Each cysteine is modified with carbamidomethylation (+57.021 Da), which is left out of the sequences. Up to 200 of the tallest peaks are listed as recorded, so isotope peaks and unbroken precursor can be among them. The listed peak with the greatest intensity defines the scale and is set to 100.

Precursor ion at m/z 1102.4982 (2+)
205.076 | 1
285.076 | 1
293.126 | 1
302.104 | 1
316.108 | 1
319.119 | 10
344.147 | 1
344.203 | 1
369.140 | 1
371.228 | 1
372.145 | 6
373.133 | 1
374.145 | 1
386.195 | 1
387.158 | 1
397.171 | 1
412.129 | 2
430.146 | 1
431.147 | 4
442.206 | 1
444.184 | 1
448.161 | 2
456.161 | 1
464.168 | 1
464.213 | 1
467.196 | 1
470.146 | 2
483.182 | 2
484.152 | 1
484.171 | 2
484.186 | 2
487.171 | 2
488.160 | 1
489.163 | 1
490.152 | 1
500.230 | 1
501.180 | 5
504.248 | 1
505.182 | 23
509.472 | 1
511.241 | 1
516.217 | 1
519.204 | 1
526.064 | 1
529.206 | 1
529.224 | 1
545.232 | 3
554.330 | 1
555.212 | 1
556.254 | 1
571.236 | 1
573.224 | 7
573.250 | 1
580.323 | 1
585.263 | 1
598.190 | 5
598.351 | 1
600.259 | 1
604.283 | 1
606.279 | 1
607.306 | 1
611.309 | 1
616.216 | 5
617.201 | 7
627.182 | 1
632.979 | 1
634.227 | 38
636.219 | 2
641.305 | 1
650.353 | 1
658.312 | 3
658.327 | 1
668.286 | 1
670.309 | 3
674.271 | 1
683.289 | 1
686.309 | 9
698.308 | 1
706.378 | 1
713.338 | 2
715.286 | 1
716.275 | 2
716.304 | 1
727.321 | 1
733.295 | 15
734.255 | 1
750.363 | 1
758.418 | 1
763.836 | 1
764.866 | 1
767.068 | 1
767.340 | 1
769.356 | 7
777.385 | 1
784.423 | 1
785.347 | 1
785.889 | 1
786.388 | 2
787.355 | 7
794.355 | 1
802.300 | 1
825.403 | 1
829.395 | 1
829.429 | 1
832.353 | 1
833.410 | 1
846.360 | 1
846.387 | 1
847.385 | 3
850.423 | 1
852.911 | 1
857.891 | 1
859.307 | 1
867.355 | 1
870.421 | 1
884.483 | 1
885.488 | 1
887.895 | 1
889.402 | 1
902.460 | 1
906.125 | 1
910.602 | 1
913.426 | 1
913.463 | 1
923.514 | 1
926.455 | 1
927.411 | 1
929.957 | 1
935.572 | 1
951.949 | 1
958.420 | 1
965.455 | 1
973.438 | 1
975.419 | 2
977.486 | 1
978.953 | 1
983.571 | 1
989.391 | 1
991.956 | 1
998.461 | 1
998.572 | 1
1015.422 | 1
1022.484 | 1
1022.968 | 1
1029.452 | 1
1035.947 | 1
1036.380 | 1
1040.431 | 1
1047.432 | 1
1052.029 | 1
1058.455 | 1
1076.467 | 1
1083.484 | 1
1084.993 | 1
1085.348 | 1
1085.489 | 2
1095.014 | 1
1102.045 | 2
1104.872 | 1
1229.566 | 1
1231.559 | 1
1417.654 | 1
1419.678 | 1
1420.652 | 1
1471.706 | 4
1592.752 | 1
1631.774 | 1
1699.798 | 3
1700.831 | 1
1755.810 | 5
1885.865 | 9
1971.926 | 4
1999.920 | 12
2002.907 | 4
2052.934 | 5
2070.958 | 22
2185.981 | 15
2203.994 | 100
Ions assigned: 319.119 [y3 +NAD]; 448.161 [y4 +E]; 505.182 [y5 +G]; 634.227 [y6 +E]; 733.295 [y7 +V]; 846.387 [y8 +L]; 975.419 [y9 +E]; 1231.559 [y11 +QK]; 1417.654 [y13 +DA]; 1631.774 [y15 +LT]; 387.158 [b3 +EAW]; 573.224 [b5 +DA]; 686.309 [b6 +L]; 787.355 [b7 +T]; 973.438 [b9 +DA]; 1229.566 [b11 +QK]; 1471.706 [b13 +EL]; 785.889 [b14^2 +V]; 1699.798 [b15 +E]; 1885.865 [b17 +GE]; 1999.920 [b18 +N]; 2070.958 [b19 +A]; 430.146 [y4-18]; 431.147 [y4-17]; 487.171 [y5-18]; 488.160 [y5-17]; 616.216 [y6-18]; 617.201 [y6-17]; 715.286 [y7-18]; 716.275 [y7-17]; 1085.489 [y10-18]; 1029.452 [y19-17^2]; 484.186 [b4-18]; 555.212 [b5-18]; 668.286 [b6-18]; 769.356 [b7-18]; 1083.484 [b10-18]; 606.279 [b11-18^2]; 777.385 [b14-17^2]; 991.956 [b18-17^2]; 2052.934 [b19-18]; 545.232 [a5]; 658.312 [a6]; 1971.926 [a18]; 2203.994 [precursor]; 371.228 [internal KEL]; 444.184 [internal AWDA]; 489.163 [y5-17 isotope]
Top hit: EAWDALTDAQKELVEGENAD
Estimated confidence: 0.99
Molecular formula: C93H142N24O38 | Calculated mass: 2202.9917 Da | Precursor error: -4.5 ppm | Backbone bonds with an ion: 14 of 19 | Order not shown by the fragments: E1-W3, D4-A5, D8-A9, Q10-K11

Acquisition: The proteins were cleaved with trypsin.